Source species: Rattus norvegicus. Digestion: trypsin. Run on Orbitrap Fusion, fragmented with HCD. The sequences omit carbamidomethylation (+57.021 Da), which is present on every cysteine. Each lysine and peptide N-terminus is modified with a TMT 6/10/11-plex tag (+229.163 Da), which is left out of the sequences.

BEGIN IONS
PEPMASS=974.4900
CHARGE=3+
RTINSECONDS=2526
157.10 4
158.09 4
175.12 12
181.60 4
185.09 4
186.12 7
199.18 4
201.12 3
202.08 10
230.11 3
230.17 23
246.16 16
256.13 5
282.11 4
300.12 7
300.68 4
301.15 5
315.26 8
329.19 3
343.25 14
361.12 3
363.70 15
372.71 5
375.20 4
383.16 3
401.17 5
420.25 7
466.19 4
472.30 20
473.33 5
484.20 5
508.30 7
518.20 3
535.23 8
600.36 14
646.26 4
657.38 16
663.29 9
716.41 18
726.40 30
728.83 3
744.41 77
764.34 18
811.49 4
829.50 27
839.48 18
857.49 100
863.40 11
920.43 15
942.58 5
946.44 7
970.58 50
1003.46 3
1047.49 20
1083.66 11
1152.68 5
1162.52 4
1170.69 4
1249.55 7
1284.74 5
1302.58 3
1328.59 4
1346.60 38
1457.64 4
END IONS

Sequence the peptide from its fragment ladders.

The neutral mass of the precursor (m/z 974.4900, 3+) is 2920.448 Da.

The y-ion series, read from the C-terminus, with a start of 19.018 (water plus a proton):
y1 175.12: +156.10 = R
y2 246.16: +71.04 = A
y3 375.20: +129.04 = E
y4 535.23: +160.03 = C(+57.02)
y5 663.29: +128.06 = Q
y6 764.34: +101.05 = T
y7 863.40: +99.06 = V
Mass difference, last y ion to MH+: 2058.06 = an unread stretch

Here is the b series, read from the N-terminus and starting from a proton (1.007):
b1 343.25: +342.24 = L/I with the terminal +229.16
b2 472.30: +129.05 = E
b3 600.36: +128.06 = Q
b4 657.38: +57.02 = G
b5 744.41: +87.03 = S
b6 857.49: +113.08 = L/I
b7 970.58: +113.09 = L/I
b8 1083.66: +113.08 = L/I
b9 1170.69: +87.03 = S
b10 1284.74: +114.05 = N

The complement of y 863.40 lies 774.32 from b 1284.74: an unread stretch

That gives LEQGSLLLSN<gap 774.32>VTQCEAR; these steps do not settle the rest. Mass does not tell L from I, so L stands for either.

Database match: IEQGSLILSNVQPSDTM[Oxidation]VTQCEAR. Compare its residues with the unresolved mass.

Gap 774.32 -> VQPSDTM[Oxidation] (774.322)
Whole peptide: calculated 2920.447 Da, measured 2920.448.

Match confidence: firm
Assignments:
ion	m/z
int. PS-CO	157.10
y1-NH3+	158.09
y1+	175.12
int. PS	185.09
int. SL	201.12
int. SN	202.08
int. TQ	230.11
tag ion	230.17
y2+	246.16
int. PSD-H2O	282.11
int. PSD	300.12
int. SNV	301.15
a1+	315.26
b1+	343.25
int. CEA	361.12
y3+	375.20
int. PSDT	401.17
b2+	472.30
y4-NH3+	518.20
y4+	535.23
b3+	600.36
y5-NH3+	646.26
b4+	657.38
y5+	663.29
a5+	716.41
b5-H2O+	726.40
b5+	744.41
y6+	764.34
a6+	829.50
b6-H2O+	839.48
b6+	857.49
y7+	863.40
a7+	942.58
y8-CH4SO+	946.44
b7+	970.58
y9-CH4SO+	1047.49
b8+	1083.66
b9-H2O+	1152.68
y10-CH4SO+	1162.52
b9+	1170.69
y11-CH4SO+	1249.55
b10+	1284.74
y12-CH4SO+	1346.60